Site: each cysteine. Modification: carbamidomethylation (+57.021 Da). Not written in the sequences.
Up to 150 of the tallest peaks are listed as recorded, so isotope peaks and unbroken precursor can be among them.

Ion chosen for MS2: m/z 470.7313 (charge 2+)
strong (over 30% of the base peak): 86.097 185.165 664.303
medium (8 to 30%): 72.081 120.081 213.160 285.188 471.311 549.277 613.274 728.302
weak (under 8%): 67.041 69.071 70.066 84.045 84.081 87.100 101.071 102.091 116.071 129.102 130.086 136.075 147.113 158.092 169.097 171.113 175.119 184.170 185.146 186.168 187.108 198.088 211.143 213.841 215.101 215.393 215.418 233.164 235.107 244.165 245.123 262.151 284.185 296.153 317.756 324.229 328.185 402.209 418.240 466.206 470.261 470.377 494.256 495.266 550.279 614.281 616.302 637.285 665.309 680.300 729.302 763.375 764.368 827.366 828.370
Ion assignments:
175.119  y1
262.151  y2
466.206  y4
613.274  y5
728.302  y6
827.366  y7
213.160  b2
328.185  b3
158.092  y1-17
245.123  y2-17
402.209  y4-64
549.277  y5-64
664.303  y6-64
763.375  y7-64
185.165  a2
187.108  internal VD-28
215.101  internal VD
72.081  imm V
86.097  imm L/I
120.081  imm F
87.100  imm L/I 13C
186.168  a2 13C
550.279  y5-64 13C
614.281  y5 13C
665.309  y6-64 13C
729.302  y6 13C
828.370  y7 13C
Leading candidate: IVDFGM[+15.9949]SR
Assignment confidence: secure
Lower-ranked matches: none in contention
PTMs: oxidation on M6
Theoretical neutral mass: 939.4484 Da
Precursor mass error: -0.4 ppm
Explained intensity: 74%
Bonds covered: 6 of 7
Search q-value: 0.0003
Observed mass: 939.448 Da

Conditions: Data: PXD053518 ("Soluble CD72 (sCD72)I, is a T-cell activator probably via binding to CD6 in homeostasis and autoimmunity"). The analysed material came from Homo sapiens. Sample conditions: material: activated CD4+ T cells; clinical group: healthy; extract: anti-V5 immunoprecipitation, in-gel tryptic digest. Digestion of the proteins employed trypsin. Setup: Q Exactive HF, HCD.